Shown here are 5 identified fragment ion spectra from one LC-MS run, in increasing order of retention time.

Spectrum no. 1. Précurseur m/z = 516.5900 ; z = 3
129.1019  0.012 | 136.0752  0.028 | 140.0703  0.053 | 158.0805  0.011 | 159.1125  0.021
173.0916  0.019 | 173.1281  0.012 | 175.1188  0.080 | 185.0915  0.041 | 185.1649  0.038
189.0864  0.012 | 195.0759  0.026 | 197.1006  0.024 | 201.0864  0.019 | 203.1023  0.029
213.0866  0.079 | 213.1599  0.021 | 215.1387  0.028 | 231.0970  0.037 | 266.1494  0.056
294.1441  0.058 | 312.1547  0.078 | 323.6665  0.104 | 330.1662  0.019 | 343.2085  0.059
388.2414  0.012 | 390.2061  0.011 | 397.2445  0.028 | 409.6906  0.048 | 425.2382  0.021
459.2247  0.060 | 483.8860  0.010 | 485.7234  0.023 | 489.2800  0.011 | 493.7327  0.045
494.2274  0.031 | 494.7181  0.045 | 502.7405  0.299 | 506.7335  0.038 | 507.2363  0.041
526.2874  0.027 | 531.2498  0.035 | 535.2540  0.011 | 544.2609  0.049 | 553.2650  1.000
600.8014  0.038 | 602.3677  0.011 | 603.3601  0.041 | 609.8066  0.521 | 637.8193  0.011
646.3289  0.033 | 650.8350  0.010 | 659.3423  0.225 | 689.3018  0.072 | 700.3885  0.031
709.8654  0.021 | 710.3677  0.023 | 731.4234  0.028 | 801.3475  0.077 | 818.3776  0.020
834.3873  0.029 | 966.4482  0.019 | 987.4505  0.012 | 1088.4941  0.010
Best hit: ETVITSVGDEEGRR
Estimated probability: 90%
Modified residues: none
Mass error: -6.8 ppm
Species: Homo sapiens
Order not fixed by the main ion series: G8-D9, G12-R13
Marked peaks:
129.1019  0.012 = ? | 136.0752  0.028 = ? | 140.0703  0.053 = ? | 158.0805  0.011 = ? | 159.1125  0.021 = ?
173.0916  0.019 = ? | 173.1281  0.012 = ? | 175.1188  0.080 = y1 | 185.0915  0.041 = ? | 185.1649  0.038 = int(VI-28)
189.0864  0.012 = int(TS) | 195.0759  0.026 = ? | 197.1006  0.024 = ? | 201.0864  0.019 = ? | 203.1023  0.029 = a2
213.0866  0.079 = b2-18 | 213.1599  0.021 = int(VI) | 215.1387  0.028 = int(IT) | 231.0970  0.037 = b2 | 266.1494  0.056 = ?
294.1441  0.058 = ? | 312.1547  0.078 = b3-18 | 323.6665  0.104 = y5^2 | 330.1662  0.019 = b3 | 343.2085  0.059 = ?
388.2414  0.012 = y3 | 390.2061  0.011 = ? | 397.2445  0.028 = ? | 409.6906  0.048 = y7^2 | 425.2382  0.021 = b4-18
459.2247  0.060 = y8^2 | 483.8860  0.010 = ? | 485.7234  0.023 = ? | 489.2800  0.011 = ? | 493.7327  0.045 = y9-18^2
494.2274  0.031 = y9-17^2 | 494.7181  0.045 = ? | 502.7405  0.299 = y9^2 | 506.7335  0.038 = ? | 507.2363  0.041 = ?
526.2874  0.027 = b5-18 | 531.2498  0.035 = ? | 535.2540  0.011 = ? | 544.2609  0.049 = y10-18^2 | 553.2650  1.000 = y10^2
600.8014  0.038 = y11-18^2 | 602.3677  0.011 = ? | 603.3601  0.041 = ? | 609.8066  0.521 = y11^2 | 637.8193  0.011 = ?
646.3289  0.033 = y5 | 650.8350  0.010 = ? | 659.3423  0.225 = y12^2 | 689.3018  0.072 = ? | 700.3885  0.031 = ?
709.8654  0.021 = y13^2 | 710.3677  0.023 = y13^2+i | 731.4234  0.028 = ? | 801.3475  0.077 = y7-17 | 818.3776  0.020 = y7
834.3873  0.029 = ? | 966.4482  0.019 = ? | 987.4505  0.012 = y9-17 | 1088.4941  0.010 = y10-17

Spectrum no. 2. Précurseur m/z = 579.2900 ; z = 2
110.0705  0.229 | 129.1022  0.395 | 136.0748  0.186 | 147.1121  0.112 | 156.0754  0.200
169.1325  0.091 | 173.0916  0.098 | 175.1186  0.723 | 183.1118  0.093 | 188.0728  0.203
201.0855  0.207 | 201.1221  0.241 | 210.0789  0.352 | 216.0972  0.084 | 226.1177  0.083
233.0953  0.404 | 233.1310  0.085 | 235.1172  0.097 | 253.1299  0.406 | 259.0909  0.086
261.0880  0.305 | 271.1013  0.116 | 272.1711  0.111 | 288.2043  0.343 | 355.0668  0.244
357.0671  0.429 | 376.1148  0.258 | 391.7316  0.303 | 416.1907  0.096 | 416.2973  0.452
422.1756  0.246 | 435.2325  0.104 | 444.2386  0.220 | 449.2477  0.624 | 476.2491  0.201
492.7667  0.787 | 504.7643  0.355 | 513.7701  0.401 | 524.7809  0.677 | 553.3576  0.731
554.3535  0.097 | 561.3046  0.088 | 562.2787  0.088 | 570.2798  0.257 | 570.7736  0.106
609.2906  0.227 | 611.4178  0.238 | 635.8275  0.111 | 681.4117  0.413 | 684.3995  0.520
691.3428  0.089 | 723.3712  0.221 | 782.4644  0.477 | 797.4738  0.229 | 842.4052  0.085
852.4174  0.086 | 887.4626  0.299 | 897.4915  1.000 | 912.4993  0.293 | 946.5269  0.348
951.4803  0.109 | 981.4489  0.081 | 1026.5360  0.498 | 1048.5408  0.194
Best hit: MEDTQHKLR
Estimated probability: 99%
Modified residues: none
Mass error: -0.4 ppm
Species: Homo sapiens
Order not fixed by the main ion series: none
Marked peaks:
110.0705  0.229 = immonium H | 129.1022  0.395 = ? | 136.0748  0.186 = ? | 147.1121  0.112 = ? | 156.0754  0.200 = ?
169.1325  0.091 = ? | 173.0916  0.098 = ? | 175.1186  0.723 = y1 | 183.1118  0.093 = ? | 188.0728  0.203 = ?
201.0855  0.207 = ? | 201.1221  0.241 = ? | 210.0789  0.352 = ? | 216.0972  0.084 = ? | 226.1177  0.083 = ?
233.0953  0.404 = a2 | 233.1310  0.085 = ? | 235.1172  0.097 = ? | 253.1299  0.406 = ? | 259.0909  0.086 = ?
261.0880  0.305 = b2 | 271.1013  0.116 = ? | 272.1711  0.111 = ? | 288.2043  0.343 = y2 | 355.0668  0.244 = ?
357.0671  0.429 = ? | 376.1148  0.258 = b3 | 391.7316  0.303 = y6^2 | 416.1907  0.096 = ? | 416.2973  0.452 = y3
422.1756  0.246 = ? | 435.2325  0.104 = ? | 444.2386  0.220 = ? | 449.2477  0.624 = y7^2 | 476.2491  0.201 = ?
492.7667  0.787 = ? | 504.7643  0.355 = y8-18^2 | 513.7701  0.401 = y8^2 | 524.7809  0.677 = ? | 553.3576  0.731 = y4
554.3535  0.097 = ? | 561.3046  0.088 = ? | 562.2787  0.088 = ? | 570.2798  0.257 = p-18^2 | 570.7736  0.106 = p-17^2
609.2906  0.227 = ? | 611.4178  0.238 = ? | 635.8275  0.111 = ? | 681.4117  0.413 = y5 | 684.3995  0.520 = ?
691.3428  0.089 = ? | 723.3712  0.221 = ? | 782.4644  0.477 = y6 | 797.4738  0.229 = ? | 842.4052  0.085 = ?
852.4174  0.086 = ? | 887.4626  0.299 = ? | 897.4915  1.000 = y7 | 912.4993  0.293 = ? | 946.5269  0.348 = ?
951.4803  0.109 = ? | 981.4489  0.081 = ? | 1026.5360  0.498 = y8 | 1048.5408  0.194 = ?

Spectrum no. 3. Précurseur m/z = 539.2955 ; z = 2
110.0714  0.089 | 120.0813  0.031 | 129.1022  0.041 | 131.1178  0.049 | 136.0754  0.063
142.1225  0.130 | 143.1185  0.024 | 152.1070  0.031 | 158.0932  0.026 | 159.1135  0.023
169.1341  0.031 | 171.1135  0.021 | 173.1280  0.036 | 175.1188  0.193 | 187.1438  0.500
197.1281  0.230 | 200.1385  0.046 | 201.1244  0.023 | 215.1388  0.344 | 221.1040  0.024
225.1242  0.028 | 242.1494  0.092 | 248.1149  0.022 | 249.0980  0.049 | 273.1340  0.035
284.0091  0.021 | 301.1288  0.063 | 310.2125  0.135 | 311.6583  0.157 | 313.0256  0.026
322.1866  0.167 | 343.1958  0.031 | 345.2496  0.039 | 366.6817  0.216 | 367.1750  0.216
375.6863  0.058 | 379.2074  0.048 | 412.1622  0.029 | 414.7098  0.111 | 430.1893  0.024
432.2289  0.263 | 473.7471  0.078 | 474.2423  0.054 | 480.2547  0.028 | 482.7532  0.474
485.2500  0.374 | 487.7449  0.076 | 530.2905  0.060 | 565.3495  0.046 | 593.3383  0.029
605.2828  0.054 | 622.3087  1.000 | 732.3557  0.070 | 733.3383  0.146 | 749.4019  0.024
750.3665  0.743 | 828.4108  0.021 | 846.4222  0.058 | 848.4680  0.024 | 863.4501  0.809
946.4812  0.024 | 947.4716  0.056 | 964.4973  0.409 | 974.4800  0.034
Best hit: ITLQHYFR
Estimated probability: 99%
Modified residues: none
Mass error: -0.2 ppm
Species: Homo sapiens
Order not fixed by the main ion series: none
Marked peaks:
110.0714  0.089 = immonium H | 120.0813  0.031 = immonium F | 129.1022  0.041 = ? | 131.1178  0.049 = ? | 136.0754  0.063 = immonium Y
142.1225  0.130 = ? | 143.1185  0.024 = ? | 152.1070  0.031 = ? | 158.0932  0.026 = y1-17 | 159.1135  0.023 = ?
169.1341  0.031 = ? | 171.1135  0.021 = ? | 173.1280  0.036 = ? | 175.1188  0.193 = y1 | 187.1438  0.500 = a2
197.1281  0.230 = b2-18 | 200.1385  0.046 = ? | 201.1244  0.023 = ? | 215.1388  0.344 = b2 | 221.1040  0.024 = ?
225.1242  0.028 = ? | 242.1494  0.092 = int(LQ) | 248.1149  0.022 = ? | 249.0980  0.049 = ? | 273.1340  0.035 = int(HY-28)
284.0091  0.021 = ? | 301.1288  0.063 = int(HY) | 310.2125  0.135 = b3-18 | 311.6583  0.157 = y4^2 | 313.0256  0.026 = ?
322.1866  0.167 = y2 | 343.1958  0.031 = int(TLQ) | 345.2496  0.039 = ? | 366.6817  0.216 = ? | 367.1750  0.216 = y5-17^2
375.6863  0.058 = y5^2 | 379.2074  0.048 = int(LQH) | 412.1622  0.029 = ? | 414.7098  0.111 = ? | 430.1893  0.024 = ?
432.2289  0.263 = y6^2 | 473.7471  0.078 = y7-18^2 | 474.2423  0.054 = y7-17^2 | 480.2547  0.028 = int(TLQH) | 482.7532  0.474 = y7^2
485.2500  0.374 = y3 | 487.7449  0.076 = ? | 530.2905  0.060 = p-18^2 | 565.3495  0.046 = ? | 593.3383  0.029 = b5
605.2828  0.054 = y4-17 | 622.3087  1.000 = y4 | 732.3557  0.070 = ? | 733.3383  0.146 = y5-17 | 749.4019  0.024 = ?
750.3665  0.743 = y5 | 828.4108  0.021 = ? | 846.4222  0.058 = y6-17 | 848.4680  0.024 = ? | 863.4501  0.809 = y6
946.4812  0.024 = y7-18 | 947.4716  0.056 = y7-17 | 964.4973  0.409 = y7 | 974.4800  0.034 = ?

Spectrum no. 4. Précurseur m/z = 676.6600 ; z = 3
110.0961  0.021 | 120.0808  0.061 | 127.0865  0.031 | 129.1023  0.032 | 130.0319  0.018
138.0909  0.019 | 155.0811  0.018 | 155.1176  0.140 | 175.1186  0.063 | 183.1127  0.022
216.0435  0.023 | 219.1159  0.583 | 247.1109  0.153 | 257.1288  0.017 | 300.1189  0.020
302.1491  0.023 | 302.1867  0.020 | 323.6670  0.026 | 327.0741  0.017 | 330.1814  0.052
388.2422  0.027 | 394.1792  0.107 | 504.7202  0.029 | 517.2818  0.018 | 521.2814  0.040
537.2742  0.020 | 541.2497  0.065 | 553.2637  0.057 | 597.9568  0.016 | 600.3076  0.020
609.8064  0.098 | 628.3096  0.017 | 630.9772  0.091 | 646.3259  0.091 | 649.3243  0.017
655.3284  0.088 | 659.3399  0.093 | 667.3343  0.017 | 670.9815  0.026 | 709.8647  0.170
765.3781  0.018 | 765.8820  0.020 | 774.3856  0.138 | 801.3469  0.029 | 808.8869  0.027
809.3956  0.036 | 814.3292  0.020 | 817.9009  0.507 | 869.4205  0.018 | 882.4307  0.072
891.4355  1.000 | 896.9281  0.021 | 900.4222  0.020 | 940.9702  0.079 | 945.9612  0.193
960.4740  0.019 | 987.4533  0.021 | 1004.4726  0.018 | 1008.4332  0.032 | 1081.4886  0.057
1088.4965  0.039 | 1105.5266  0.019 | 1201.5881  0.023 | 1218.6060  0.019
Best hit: M[Oxidation]VFSETVITSVGDEEGRR
Estimated probability: 99%
Modified residues: oxidation on M1
Mass error: -2.4 ppm
Species: Homo sapiens
Order not fixed by the main ion series: S10-D13, G16-R17
Marked peaks:
110.0961  0.021 = ? | 120.0808  0.061 = immonium F | 127.0865  0.031 = ? | 129.1023  0.032 = ? | 130.0319  0.018 = ?
138.0909  0.019 = ? | 155.0811  0.018 = ? | 155.1176  0.140 = ? | 175.1186  0.063 = y1 | 183.1127  0.022 = b2-64
216.0435  0.023 = ? | 219.1159  0.583 = a2 | 247.1109  0.153 = b2 | 257.1288  0.017 = ? | 300.1189  0.020 = ?
302.1491  0.023 = ? | 302.1867  0.020 = ? | 323.6670  0.026 = y5^2 | 327.0741  0.017 = ? | 330.1814  0.052 = b3-64
388.2422  0.027 = y3 | 394.1792  0.107 = b3 | 504.7202  0.029 = ? | 517.2818  0.018 = y4 | 521.2814  0.040 = ?
537.2742  0.020 = ? | 541.2497  0.065 = ? | 553.2637  0.057 = y10^2 | 597.9568  0.016 = ? | 600.3076  0.020 = ?
609.8064  0.098 = y11^2 | 628.3096  0.017 = y5-18 | 630.9772  0.091 = ? | 646.3259  0.091 = y5 | 649.3243  0.017 = ?
655.3284  0.088 = p-64^3 | 659.3399  0.093 = y12^2 | 667.3343  0.017 = ? | 670.9815  0.026 = p-17^3 | 709.8647  0.170 = y13^2
765.3781  0.018 = y14-18^2 | 765.8820  0.020 = y14-18^2+i | 774.3856  0.138 = y14^2 | 801.3469  0.029 = y7-17 | 808.8869  0.027 = ?
809.3956  0.036 = y15-17^2 | 814.3292  0.020 = ? | 817.9009  0.507 = y15^2 | 869.4205  0.018 = ? | 882.4307  0.072 = y16-18^2
891.4355  1.000 = y16^2 | 896.9281  0.021 = ? | 900.4222  0.020 = y8-17 | 940.9702  0.079 = y17^2 | 945.9612  0.193 = ?
960.4740  0.019 = ? | 987.4533  0.021 = y9-17 | 1004.4726  0.018 = y9 | 1008.4332  0.032 = ? | 1081.4886  0.057 = ?
1088.4965  0.039 = y10-17 | 1105.5266  0.019 = y10 | 1201.5881  0.023 = y11-17 | 1218.6060  0.019 = y11

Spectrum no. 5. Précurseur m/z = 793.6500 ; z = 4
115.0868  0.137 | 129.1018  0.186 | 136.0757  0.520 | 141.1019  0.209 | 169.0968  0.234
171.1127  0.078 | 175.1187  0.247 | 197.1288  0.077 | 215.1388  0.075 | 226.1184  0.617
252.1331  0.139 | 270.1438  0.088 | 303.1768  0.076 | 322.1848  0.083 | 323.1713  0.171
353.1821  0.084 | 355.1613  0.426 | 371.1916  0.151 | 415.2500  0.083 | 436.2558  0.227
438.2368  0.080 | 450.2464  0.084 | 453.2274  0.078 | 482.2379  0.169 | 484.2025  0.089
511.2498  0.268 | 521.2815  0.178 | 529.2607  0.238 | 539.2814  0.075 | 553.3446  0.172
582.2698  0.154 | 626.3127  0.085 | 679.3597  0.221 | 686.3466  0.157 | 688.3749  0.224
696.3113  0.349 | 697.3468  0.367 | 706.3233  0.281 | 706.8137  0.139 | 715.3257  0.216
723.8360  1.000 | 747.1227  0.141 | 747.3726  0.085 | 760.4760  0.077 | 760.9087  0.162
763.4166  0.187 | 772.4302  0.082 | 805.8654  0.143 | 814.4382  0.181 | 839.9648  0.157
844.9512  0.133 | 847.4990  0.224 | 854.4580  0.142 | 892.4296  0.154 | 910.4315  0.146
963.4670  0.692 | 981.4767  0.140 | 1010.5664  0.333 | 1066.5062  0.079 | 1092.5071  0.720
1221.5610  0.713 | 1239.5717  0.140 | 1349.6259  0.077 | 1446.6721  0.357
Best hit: PAPTATSAPVKPGPALSYPQEEATLNEMFR at M+1
Estimated probability: 90%
Modified residues: none
Species: Homo sapiens
Order not fixed by the main ion series: P1-A2, P3-A5, P9-S17, Y18-Q20, T24-L25
Marked peaks:
115.0868  0.137 = ? | 129.1018  0.186 = ? | 136.0757  0.520 = immonium Y | 141.1019  0.209 = a2 | 169.0968  0.234 = b2
171.1127  0.078 = ? | 175.1187  0.247 = y1 | 197.1288  0.077 = int(PV) | 215.1388  0.075 = int(TL) | 226.1184  0.617 = int(PQ)
252.1331  0.139 = int(PGP) | 270.1438  0.088 = int(APT) | 303.1768  0.076 = ? | 322.1848  0.083 = y2 | 323.1713  0.171 = int(PGPA)
353.1821  0.084 = ? | 355.1613  0.426 = int(PQE) | 371.1916  0.151 = int(PTAT) | 415.2500  0.083 = ? | 436.2558  0.227 = int(PGPAL)
438.2368  0.080 = b5 | 450.2464  0.084 = ? | 453.2274  0.078 = y3 | 482.2379  0.169 = y8-18^2 | 484.2025  0.089 = int(PQEE)
511.2498  0.268 = ? | 521.2815  0.178 = ? | 529.2607  0.238 = int(PTATSA) | 539.2814  0.075 = b6 | 553.3446  0.172 = ?
582.2698  0.154 = y4 | 626.3127  0.085 = b7 | 679.3597  0.221 = ? | 686.3466  0.157 = ? | 688.3749  0.224 = ?
696.3113  0.349 = y5 | 697.3468  0.367 = b8 | 706.3233  0.281 = ? | 706.8137  0.139 = ? | 715.3257  0.216 = ?
723.8360  1.000 = y12-18^2 | 747.1227  0.141 = ? | 747.3726  0.085 = ? | 760.4760  0.077 = ? | 760.9087  0.162 = ?
763.4166  0.187 = b17-18^2 | 772.4302  0.082 = b17^2 | 805.8654  0.143 = y13-17^2 | 814.4382  0.181 = ? | 839.9648  0.157 = ?
844.9512  0.133 = b18-18^2 | 847.4990  0.224 = ? | 854.4580  0.142 = ? | 892.4296  0.154 = y7-18 | 910.4315  0.146 = y7
963.4670  0.692 = y8-18 | 981.4767  0.140 = y8 | 1010.5664  0.333 = ? | 1066.5062  0.079 = y19-18^2 | 1092.5071  0.720 = y9-18
1221.5610  0.713 = y10-18 | 1239.5717  0.140 = y10 | 1349.6259  0.077 = y11-18 | 1446.6721  0.357 = y12-18

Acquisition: The material is from Homo sapiens. Fragmentation type: HCD.